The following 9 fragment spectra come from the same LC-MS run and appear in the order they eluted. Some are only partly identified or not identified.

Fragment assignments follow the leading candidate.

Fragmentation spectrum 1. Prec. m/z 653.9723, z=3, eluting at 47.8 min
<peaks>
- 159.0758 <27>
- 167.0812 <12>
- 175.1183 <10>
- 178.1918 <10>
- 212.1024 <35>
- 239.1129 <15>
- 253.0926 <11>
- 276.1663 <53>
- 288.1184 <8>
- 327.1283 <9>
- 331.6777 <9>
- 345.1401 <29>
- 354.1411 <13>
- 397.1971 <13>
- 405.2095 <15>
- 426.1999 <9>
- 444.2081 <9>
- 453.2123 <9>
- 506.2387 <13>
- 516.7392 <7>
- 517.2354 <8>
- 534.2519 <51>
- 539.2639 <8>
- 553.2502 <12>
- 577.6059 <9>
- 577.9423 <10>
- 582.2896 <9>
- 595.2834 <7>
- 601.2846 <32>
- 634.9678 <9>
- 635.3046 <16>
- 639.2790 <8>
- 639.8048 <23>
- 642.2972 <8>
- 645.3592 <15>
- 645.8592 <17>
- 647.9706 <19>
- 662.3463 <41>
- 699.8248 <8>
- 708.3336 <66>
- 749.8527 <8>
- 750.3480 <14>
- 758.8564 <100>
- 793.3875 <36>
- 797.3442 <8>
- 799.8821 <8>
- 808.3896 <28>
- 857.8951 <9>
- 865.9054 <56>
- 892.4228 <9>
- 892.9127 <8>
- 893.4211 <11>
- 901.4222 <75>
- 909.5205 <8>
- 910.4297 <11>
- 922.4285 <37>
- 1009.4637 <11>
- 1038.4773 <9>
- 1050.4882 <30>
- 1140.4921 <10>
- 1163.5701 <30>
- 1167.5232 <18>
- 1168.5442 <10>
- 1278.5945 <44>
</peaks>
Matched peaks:
175.1183  y1
405.2095  y3
534.2519  y4
662.3463  y5
331.6777  y5²⁺
793.3875  y6
397.1971  y6²⁺
922.4285  y7
1050.4882  y8
1163.5701  y9
582.2896  y9²⁺
1278.5945  y10
639.8048  y10²⁺
708.3336  y11²⁺
758.8564  y12²⁺
808.3896  y13²⁺
865.9054  y14²⁺
577.6059  y14³⁺
901.4222  y15²⁺
601.2846  y15³⁺
634.9678  y16³⁺
159.0758  b2
345.1401  b4
444.2081  b5
797.3442  b8
910.4297  b9
1038.4773  b10
1167.5232  b11
516.7392  y8-H2O²⁺
699.8248  y11-NH3²⁺
749.8527  y12-H2O²⁺
750.3480  y12-NH3²⁺
799.8821  y13-NH3²⁺
892.9127  y15-NH3²⁺
212.1024  b3-H2O
327.1283  b4-H2O
426.1999  b5-H2O
892.4228  b9-H2O
647.9706  p-H2O³⁺
239.1129  internal TH
253.0926  internal HD
288.1184  internal TAD
354.1411  internal THD
453.2123  internal DVTH
577.9423  y14³⁺ iso1
635.3046  y16³⁺ iso1
893.4211  y15-NH3²⁺ iso1
Proposed sequence: GTADVTHDLQEMKEE(+14.02)SR [55%]; or GTADVTHDLQEMKEESR(+14.02) [30%]
The doubt is over which residue is modified.

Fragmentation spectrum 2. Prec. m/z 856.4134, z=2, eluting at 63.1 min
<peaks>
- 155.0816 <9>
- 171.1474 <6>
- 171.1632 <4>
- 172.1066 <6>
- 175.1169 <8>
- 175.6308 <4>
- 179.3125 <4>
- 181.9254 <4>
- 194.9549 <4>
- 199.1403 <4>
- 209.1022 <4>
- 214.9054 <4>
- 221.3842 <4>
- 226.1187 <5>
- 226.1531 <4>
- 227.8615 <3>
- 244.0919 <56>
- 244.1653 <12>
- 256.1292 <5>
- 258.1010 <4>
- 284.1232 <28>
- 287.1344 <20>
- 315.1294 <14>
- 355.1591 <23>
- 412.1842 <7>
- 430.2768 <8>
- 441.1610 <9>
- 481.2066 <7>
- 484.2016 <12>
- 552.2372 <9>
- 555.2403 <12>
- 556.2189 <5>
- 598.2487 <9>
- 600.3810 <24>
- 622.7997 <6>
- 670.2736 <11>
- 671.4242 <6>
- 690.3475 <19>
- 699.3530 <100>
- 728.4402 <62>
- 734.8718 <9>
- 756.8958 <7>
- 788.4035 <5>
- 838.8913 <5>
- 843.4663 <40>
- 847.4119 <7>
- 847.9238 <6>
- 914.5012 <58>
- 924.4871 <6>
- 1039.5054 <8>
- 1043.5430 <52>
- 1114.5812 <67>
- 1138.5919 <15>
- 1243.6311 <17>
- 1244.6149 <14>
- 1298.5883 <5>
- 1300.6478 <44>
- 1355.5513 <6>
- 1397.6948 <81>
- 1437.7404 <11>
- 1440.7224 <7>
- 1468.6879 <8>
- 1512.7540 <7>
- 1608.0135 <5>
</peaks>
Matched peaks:
430.2768  y3
600.3810  y5
671.4242  y6
728.4402  y7
843.4663  y8
914.5012  y9
1043.5430  y10
1114.5812  y11
1243.6311  y12
1300.6478  y13
1397.6948  y14
699.3530  y14²⁺
734.8718  y15²⁺
244.0919  b3
315.1294  b4
412.1842  b5
598.2487  b7
172.1066  y1-NH3
690.3475  y14-H2O²⁺
287.1344  a4
847.4119  p-H2O²⁺
155.0816  internal PG
226.1187  internal APG
284.1232  internal DAP
355.1591  internal APGE
484.2016  internal PGEAE
555.2403  internal PGEAEA
Proposed sequence: AGDAPGEAEADGAGLQLR(+14.02) [70%]

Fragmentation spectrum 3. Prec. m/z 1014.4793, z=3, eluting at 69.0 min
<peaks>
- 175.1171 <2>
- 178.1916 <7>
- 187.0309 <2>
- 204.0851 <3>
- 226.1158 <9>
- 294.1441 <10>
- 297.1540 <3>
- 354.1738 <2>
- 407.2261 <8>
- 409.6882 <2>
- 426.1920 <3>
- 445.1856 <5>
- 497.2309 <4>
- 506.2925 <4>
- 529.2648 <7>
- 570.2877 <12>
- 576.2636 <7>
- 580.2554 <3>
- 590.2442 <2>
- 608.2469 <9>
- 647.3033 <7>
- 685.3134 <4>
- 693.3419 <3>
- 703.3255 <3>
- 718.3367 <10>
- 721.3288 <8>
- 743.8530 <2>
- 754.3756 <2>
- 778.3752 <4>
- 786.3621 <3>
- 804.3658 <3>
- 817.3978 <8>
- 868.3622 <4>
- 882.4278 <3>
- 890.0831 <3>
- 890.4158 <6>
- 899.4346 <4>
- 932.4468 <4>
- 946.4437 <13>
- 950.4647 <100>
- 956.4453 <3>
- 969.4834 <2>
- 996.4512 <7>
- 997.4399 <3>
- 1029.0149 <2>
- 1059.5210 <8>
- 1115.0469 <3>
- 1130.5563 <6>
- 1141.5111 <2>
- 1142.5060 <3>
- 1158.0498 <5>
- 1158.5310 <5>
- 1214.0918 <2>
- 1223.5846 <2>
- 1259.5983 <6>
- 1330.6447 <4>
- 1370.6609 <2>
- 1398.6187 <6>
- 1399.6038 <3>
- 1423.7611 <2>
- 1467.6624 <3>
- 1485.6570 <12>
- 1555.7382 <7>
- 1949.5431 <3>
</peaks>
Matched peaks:
175.1171  y1
576.2636  y6
647.3033  y7
718.3367  y8
817.3978  y9
946.4437  y10
1059.5210  y11
1130.5563  y12
1259.5983  y13
1330.6447  y14
1555.7382  y16
778.3752  y16²⁺
950.4647  y20²⁺
529.2648  b5
754.3756  b7
882.4278  b8
1141.5111  b11
1398.6187  b14
1485.6570  b15
721.3288  y15-NH3²⁺
1467.6624  b15-H2O
226.1158  internal PQ
297.1540  internal PQA
354.1738  internal PQQ
426.1920  internal PQAE
497.2309  internal PQAEA
1142.5060  b11 iso1
Proposed sequence: RVSGEPQQSGDGSLSPQAEAIEVAAGESAGR selected as M+1 [75%]; or RVSGEPQQSGDGSLSPQ(+0.98)AEAIEVAAGESAGR [10%]
From protein: Chloride intracellular channel protein 6 (CLIC6, Q96NY7)

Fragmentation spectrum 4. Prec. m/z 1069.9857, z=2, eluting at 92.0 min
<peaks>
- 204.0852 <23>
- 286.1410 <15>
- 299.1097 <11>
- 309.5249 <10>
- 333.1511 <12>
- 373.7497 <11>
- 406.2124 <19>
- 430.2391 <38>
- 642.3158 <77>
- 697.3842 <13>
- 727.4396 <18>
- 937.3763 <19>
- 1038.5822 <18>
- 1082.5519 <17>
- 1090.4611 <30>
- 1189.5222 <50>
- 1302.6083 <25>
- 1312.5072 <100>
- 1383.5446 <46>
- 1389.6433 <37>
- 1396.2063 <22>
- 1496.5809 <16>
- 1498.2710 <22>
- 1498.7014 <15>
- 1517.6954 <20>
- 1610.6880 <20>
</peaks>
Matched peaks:
406.2124  y3
1090.4611  y9
1189.5222  y10
1302.6083  y11
1389.6433  y12
1517.6954  y13
333.1511  internal GFQ
Proposed sequence: LC(+57.02)GSGFQSIVN(-17.03)GC(+57.02)QEIC(+57.02)VK [25%]; or LC(+57.02)GSGFQSIVNGC(+57.02)Q(-17.03)EIC(+57.02)VK [15%]
The doubt is over which residue is modified.

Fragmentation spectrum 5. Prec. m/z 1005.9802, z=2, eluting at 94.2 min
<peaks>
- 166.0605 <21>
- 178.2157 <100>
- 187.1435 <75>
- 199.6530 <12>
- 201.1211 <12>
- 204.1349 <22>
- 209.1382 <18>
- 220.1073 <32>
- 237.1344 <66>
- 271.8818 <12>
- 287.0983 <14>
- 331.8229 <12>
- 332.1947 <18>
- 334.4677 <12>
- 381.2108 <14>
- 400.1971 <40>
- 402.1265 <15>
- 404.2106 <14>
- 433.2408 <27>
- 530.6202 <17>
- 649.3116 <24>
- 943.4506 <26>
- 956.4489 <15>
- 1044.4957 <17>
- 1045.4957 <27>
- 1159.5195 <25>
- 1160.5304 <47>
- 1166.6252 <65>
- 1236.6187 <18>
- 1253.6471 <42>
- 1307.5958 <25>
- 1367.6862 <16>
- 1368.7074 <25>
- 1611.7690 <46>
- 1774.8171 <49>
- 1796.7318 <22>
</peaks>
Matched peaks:
1166.6252  y10
1253.6471  y11
1367.6862  y12
1611.7690  y14
1774.8171  y15
956.4489  y16²⁺
237.1344  b2
400.1971  b3
1236.6187  y11-NH3
209.1382  a2
Proposed sequence: VHYEN(+0.98)NSPFLTITSMTR [70%]; or VHYENN(+0.98)SPFLTITSMTR [20%]
The doubt is over which residue is modified.
From protein: Dolichyl-diphosphooligosaccharide--protein glycosyltransferase subunit 1 (RPN1, P04843)

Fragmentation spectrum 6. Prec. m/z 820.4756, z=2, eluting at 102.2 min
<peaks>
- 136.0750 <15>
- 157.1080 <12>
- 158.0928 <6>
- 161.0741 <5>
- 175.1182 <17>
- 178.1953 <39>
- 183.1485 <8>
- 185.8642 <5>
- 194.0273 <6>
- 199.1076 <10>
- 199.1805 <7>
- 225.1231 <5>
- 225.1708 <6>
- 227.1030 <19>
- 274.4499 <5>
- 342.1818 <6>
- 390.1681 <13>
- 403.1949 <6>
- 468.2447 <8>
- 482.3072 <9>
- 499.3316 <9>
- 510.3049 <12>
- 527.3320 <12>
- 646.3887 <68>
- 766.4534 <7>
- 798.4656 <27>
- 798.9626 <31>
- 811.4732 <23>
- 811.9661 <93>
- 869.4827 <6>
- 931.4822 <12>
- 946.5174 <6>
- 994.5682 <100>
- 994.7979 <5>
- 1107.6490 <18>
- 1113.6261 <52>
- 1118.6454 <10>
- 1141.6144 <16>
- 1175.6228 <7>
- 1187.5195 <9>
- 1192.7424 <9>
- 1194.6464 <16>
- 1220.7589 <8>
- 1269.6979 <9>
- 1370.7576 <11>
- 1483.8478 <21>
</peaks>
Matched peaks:
175.1182  y1
646.3887  y6
1113.6261  y11
1269.6979  y13
1370.7576  y14
1483.8478  y15
527.3320  b5
766.4534  b8
994.5682  b10
1107.6490  b11
1220.7589  b12
157.1080  y1-H2O
158.0928  y1-NH3
403.1949  y4-NH3
510.3049  b5-NH3
499.3316  a5
1192.7424  a12
811.4732  p-H2O²⁺
811.9661  p-NH3²⁺
468.2447  internal PAALD
Proposed sequence: RLTGVPAALDLITSGR [99%]
Formula: C71H126N22O22; Monoisotopic mass: 1638.9417 Da; Precursor error: -3.1 ppm; From protein: Peroxisomal bifunctional enzyme (EHHADH, Q08426); Peptide ends: one end was not made by the enzyme

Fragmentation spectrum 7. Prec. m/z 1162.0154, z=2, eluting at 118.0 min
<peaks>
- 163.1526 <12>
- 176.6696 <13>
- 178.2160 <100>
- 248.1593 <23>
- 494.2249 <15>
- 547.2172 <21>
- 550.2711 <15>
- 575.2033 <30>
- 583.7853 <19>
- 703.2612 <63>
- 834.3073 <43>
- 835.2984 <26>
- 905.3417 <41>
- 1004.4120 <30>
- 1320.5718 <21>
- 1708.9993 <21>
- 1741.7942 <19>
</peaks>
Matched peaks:
248.1593  y2
494.2249  y4
575.2033  b4
703.2612  b5
834.3073  b6
905.3417  b7
1004.4120  b8
Proposed sequence: C(+39.99)FFHQMAVEQGQAGLAAMDTK [35%]

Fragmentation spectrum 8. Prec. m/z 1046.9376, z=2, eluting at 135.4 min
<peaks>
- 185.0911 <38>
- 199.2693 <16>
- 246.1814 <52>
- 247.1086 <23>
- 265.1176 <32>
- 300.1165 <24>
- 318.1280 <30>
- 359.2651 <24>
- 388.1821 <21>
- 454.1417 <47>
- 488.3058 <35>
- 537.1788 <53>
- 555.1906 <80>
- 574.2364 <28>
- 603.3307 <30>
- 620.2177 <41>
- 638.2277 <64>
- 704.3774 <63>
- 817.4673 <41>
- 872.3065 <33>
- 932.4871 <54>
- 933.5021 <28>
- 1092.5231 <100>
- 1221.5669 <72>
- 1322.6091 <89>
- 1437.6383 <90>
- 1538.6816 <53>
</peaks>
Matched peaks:
246.1814  y2
359.2651  y3
488.3058  y4
603.3307  y5
704.3774  y6
817.4673  y7
932.4871  y8
1092.5231  y9
1221.5669  y10
1322.6091  y11
1437.6383  y12
1538.6816  y13
454.1417  b3
555.1906  b4
872.3065  b7
537.1788  b4-H2O
638.2277  b5-H2O
247.1086  internal YT-H2O
265.1176  internal YT
300.1165  internal TTD-H2O
318.1280  internal TTD
Proposed sequence: C(+39.99)FYTTDTEC(+57.02)DLTDEIVK [70%]

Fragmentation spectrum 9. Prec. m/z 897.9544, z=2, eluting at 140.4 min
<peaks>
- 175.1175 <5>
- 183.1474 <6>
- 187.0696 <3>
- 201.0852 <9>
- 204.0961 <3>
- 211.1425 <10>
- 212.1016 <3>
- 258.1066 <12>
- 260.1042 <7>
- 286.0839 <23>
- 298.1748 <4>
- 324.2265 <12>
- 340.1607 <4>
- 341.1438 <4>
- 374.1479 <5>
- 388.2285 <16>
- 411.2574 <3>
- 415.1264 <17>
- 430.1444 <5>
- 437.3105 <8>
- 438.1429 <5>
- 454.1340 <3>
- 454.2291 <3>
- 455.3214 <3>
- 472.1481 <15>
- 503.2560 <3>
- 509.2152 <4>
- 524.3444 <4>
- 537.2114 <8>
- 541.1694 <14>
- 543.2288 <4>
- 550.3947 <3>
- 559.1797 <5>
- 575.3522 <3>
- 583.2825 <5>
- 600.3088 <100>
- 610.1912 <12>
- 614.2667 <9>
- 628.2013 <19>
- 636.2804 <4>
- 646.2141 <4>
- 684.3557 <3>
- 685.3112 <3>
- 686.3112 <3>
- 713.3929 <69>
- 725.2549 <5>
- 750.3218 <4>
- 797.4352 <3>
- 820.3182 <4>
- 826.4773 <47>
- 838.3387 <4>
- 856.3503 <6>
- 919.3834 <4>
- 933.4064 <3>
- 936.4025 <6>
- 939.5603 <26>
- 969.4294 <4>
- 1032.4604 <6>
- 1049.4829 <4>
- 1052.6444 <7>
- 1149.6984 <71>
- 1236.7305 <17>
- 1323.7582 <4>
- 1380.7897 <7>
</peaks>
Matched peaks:
175.1175  y1
388.2285  y3
503.2560  y4
600.3088  y5
713.3929  y6
826.4773  y7
939.5603  y8
1052.6444  y9
1149.6984  y10
575.3522  y10²⁺
1236.7305  y11
1323.7582  y12
1380.7897  y13
286.0839  b3
415.1264  b4
472.1481  b5
559.1797  b6
646.2141  b7
856.3503  b9
969.4294  b10
583.2825  y5-NH3
454.1340  b5-H2O
541.1694  b6-H2O
628.2013  b7-H2O
725.2549  b8-H2O
838.3387  b9-H2O
183.1474  internal PL-CO
187.0696  internal EG
201.0852  internal AE
211.1425  internal PL
258.1066  internal AEG
298.1748  internal SPL
324.2265  internal PLL
411.2574  internal SPLL
437.3105  internal PLLL
550.3947  internal PLLLL
Proposed sequence: C(+39.99)AAEGSSPLLLLPDNVR [70%]

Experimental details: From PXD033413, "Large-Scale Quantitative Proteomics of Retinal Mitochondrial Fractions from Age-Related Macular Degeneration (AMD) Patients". The biological source of the sample is Homo sapiens. The proteins were cleaved with trypsin. Mass spectrometer: Orbitrap Fusion Lumos.